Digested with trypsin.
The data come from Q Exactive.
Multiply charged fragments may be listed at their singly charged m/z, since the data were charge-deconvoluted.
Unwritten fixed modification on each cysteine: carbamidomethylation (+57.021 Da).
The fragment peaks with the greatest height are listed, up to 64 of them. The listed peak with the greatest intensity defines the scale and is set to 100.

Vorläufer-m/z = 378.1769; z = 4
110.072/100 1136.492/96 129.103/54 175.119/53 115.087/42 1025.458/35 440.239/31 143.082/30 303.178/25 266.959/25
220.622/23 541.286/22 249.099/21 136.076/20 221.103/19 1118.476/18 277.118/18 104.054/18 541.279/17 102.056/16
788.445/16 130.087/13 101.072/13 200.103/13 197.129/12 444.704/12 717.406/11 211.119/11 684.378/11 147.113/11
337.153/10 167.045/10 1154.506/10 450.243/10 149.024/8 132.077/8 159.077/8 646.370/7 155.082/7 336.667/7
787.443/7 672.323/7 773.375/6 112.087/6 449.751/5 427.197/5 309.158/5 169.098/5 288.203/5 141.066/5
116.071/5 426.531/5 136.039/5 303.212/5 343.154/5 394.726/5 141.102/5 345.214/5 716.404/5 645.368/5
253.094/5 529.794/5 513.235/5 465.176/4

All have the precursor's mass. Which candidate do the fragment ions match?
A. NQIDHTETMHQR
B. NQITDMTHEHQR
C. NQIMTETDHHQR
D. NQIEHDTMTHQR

Answer: D, NQIEHDTMTHQR. Count of matched b and y ions: 7 for A, 5 for B, 5 for C and 12 for D.

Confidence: 99%
Annotated peaks:
m/z 110.072: Imm-H
m/z 1136.492: y9-H2O
m/z 175.119: y1
m/z 1025.458: y8
m/z 440.239: y3
m/z 303.178: y2
m/z 220.622: y3++
m/z 541.286: y4
m/z 104.054: Imm-M
m/z 102.056: Imm-E
m/z 101.072: Imm-Q
m/z 444.704: y7++
m/z 1154.506: y9
m/z 336.667: y5++
m/z 672.323: y5
m/z 773.375: y6
m/z 112.087: Imm-R-NH3
m/z 253.094: int(HD)
m/z 513.235: y8++